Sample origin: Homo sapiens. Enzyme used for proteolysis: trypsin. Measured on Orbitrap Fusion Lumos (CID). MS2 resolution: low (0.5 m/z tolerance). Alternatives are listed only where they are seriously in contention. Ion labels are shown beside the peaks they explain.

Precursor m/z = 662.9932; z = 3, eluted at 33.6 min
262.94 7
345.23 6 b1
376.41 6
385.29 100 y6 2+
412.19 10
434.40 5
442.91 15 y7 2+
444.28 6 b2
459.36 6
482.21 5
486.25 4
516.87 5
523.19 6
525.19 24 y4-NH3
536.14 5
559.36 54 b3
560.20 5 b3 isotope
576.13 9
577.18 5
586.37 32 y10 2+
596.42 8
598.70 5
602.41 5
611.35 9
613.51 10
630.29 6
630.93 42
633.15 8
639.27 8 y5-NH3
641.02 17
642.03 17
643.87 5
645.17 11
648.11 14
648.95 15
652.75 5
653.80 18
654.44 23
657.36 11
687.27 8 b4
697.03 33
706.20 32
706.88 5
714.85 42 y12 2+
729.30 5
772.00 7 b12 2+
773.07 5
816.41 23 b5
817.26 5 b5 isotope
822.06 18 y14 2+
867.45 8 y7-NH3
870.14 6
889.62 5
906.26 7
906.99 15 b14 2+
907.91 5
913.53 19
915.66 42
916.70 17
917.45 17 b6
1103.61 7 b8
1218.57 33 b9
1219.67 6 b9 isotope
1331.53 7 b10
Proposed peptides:
* (tmt)-DVDQETGEDLNPNRR (confident, 99%)
Modifications: a TMT 6/10/11-plex tag on the N-terminus; Formula: C77[13C]4H132N25[15N]O32; Error: -1.4 ppm; Explained intensity: 48%; Backbone bonds with an ion: 11 of 14; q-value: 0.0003; Protein match: ATP-dependent RNA helicase DHX8 (DHX8, Q14562); Protein positions: 337-351; Protein's organism: Homo sapiens; Order taken from the database: G7-E8, N11-P12, N13-R14